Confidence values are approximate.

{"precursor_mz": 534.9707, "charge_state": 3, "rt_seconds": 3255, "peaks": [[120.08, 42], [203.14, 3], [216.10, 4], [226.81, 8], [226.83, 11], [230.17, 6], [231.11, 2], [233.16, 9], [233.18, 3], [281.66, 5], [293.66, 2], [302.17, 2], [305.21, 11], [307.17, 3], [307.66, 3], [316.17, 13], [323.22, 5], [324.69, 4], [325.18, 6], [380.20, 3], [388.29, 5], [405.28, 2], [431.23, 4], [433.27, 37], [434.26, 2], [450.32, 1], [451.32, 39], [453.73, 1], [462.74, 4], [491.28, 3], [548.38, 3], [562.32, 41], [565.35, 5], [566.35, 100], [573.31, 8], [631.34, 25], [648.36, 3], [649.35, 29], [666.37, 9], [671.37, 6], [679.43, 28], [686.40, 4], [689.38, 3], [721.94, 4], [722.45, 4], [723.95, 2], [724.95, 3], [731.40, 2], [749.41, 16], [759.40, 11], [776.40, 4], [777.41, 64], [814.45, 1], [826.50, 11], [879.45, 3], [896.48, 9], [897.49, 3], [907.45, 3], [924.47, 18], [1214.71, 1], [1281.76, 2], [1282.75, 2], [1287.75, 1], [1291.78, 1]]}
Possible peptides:
  [TMTpro]-QESQFIDK[TMTpro] [firm]
Modifications: a TMTpro tag on the N-terminus and a TMTpro tag on K8
Molecular formula: C59[13C]14H117N13[15N]4O22
Calculated monoisotopic mass: 1601.8910 Da
Bond coverage: 7 of 7
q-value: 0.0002
Protein: Putative Mg chelatase (Bd2797, Q6MJI0)
Residues: 35-42
Measured neutral mass: 1601.890 Da
Residues the ladder does not order: none
What each peak is:
120.08,imm(F)
216.10,int SQ
305.21,whole tag
405.28,a1
433.27,b1
451.32,y1
562.32,b2
566.35,y2
631.34,b3-H2O
649.35,b3
679.43,y3
749.41,a4
759.40,b4-H2O
777.41,b4
826.50,y4
896.48,a5
907.45,b5-NH3
924.47,b5

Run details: The sample derives from Bdellovibrio bacteriovorus HD100. Sample details: strain: HD100 and K-12 MG1655; material: cell pellet; genotype: wild type; medium: Ca/HEPES buffer. Peptides were produced with trypsin as the protease. Measurements were performed with Orbitrap Fusion Lumos as the instrument.